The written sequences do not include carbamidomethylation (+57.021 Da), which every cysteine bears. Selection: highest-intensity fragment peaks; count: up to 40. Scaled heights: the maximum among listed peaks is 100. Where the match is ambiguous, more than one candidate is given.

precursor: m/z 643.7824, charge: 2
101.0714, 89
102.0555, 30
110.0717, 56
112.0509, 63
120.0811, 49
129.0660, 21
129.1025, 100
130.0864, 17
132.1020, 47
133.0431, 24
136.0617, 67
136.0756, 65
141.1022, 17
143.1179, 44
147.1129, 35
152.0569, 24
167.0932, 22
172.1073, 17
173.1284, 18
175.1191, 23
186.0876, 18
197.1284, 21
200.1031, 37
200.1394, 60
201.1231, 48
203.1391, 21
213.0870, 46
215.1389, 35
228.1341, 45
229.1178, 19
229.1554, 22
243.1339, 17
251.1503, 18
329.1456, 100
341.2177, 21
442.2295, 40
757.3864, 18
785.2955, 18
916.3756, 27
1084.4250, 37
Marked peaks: 101.0714 [imm(Q)] | 102.0555 [imm(E)] | 110.0717 [imm(H)] | 132.1020 [y1+] | 133.0431 [a1+] | 203.1391 [y2+] | 785.2955 [b6+] | 1084.4250 [b10+]
Rank 1: CTHWAEGGQGAL
Est. probability: 55%
Neutral mass: 1285.550 Da

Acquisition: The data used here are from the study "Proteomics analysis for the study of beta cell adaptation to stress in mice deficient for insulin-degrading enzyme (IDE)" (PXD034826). The sample comes from Mus musculus. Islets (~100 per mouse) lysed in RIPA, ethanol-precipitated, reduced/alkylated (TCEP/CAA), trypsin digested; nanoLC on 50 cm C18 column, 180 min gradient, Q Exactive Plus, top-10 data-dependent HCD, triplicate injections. Recorded for this sample: strain: NOD; material: pancreatic islets. Digestion: trypsin. The peak lists were processed by MaxQuant, which moves fragments of known charge to their 1+ m/z.